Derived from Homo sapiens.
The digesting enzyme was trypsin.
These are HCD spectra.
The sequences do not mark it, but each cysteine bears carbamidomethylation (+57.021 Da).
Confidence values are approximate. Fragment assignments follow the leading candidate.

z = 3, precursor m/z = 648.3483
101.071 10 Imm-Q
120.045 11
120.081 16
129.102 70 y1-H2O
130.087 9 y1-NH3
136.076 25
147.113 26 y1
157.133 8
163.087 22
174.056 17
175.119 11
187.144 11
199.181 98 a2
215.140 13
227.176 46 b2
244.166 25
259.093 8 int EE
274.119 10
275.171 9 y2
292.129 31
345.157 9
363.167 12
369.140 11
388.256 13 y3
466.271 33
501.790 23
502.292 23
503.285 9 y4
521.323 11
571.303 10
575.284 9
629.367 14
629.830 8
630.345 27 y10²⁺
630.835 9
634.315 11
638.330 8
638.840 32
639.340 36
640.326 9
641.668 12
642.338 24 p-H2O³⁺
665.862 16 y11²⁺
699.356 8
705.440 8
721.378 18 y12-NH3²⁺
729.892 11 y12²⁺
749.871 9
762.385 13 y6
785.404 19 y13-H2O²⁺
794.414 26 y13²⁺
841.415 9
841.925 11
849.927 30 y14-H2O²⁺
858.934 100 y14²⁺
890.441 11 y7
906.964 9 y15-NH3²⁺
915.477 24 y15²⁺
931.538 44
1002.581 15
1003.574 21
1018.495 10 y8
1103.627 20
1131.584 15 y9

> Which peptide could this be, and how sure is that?
  LLEEQAKLQQQMDLQK [0.99]

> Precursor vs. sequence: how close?
m/z calculated: 648.3471. Resulting error: +1.9 ppm.

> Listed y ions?
y1, y2, y3, y4, y6, y7, y8, y9, y10, y11, y12, y13, y14 and y15.

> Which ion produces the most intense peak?
The ion at m/z 858.934 is y14²⁺, corresponding to the last 14 residues (EEQAKLQQQMDLQK), charge 2+.